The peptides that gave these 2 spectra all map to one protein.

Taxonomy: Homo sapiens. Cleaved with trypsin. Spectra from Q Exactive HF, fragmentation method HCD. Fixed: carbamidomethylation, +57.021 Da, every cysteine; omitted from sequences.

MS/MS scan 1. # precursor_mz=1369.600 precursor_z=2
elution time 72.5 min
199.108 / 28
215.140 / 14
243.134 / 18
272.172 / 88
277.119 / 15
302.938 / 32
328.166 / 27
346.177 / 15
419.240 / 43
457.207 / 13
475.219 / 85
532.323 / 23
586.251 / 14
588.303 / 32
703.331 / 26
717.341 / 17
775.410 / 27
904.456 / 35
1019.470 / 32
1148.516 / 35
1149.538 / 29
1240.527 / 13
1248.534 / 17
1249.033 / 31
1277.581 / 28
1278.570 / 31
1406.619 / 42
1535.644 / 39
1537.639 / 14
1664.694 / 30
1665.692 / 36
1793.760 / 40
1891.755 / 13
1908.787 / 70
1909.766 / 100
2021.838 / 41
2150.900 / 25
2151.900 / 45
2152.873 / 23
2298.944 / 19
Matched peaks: 272.172 is y2 | 419.240 is y3 | 532.323 is y4 | 775.410 is y6 | 904.456 is y7 | 1019.470 is y8 | 1148.516 is y9 | 1277.581 is y10 | 1406.619 is y11 | 1535.644 is y12 | 1664.694 is y13 | 1793.760 is y14 | 1908.787 is y15 | 2021.838 is y16 | 2150.900 is y17 | 1248.534 is y20(2+) | 243.134 is b2 | 588.303 is b5 | 717.341 is b6 | 1891.755 is y15-NH3 | 215.140 is a2 | 199.108 is int. PT | 277.119 is int. FE | 328.166 is int. PTF-H2O | 346.177 is int. PTF | 475.219 is int. EPTF | 703.331 is int. PTFEID | 1249.033 is y20(2+) isotope | 1665.692 is y13 isotope | 2151.900 is y17 isotope
ID: LEPTFEIDEEEEEEDENELFPR - 99%

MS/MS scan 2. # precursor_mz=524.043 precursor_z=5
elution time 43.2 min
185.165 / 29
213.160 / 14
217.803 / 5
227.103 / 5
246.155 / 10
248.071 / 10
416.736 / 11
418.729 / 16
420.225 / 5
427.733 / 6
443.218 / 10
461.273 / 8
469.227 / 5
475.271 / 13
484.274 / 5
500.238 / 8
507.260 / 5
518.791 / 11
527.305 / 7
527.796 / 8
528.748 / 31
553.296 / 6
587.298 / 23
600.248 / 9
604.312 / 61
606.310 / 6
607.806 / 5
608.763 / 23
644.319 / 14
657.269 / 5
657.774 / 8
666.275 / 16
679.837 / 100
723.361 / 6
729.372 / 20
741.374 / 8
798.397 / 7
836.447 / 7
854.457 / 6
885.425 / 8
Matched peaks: 420.225 is y3 | 507.260 is y4 | 604.312 is y5 | 798.397 is y7 | 885.425 is y8 | 443.218 is y8(2+) | 500.238 is y9(2+) | 528.748 is y10(2+) | 608.763 is y11(2+) | 666.275 is y12(2+) | 741.374 is b6 | 854.457 is b7 | 427.733 is b7(2+) | 484.274 is b8(2+) | 527.796 is b9(2+) | 607.806 is b10(2+) | 600.248 is y11-NH3(2+) | 657.269 is y12-H2O(2+) | 723.361 is b6-H2O | 836.447 is b7-H2O | 418.729 is b7-H2O(2+) | 475.271 is b8-H2O(2+) | 518.791 is b9-H2O(2+) | 227.103 is int. PE | 248.071 is int. SC | 469.227 is int. PEEL | 657.774 is y12-H2O(2+) isotope
ID: EKKPEELISCADCGNSGHPSCLK - 99%

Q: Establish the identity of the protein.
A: Histone acetyltransferase KAT6A (KAT6A, Q92794).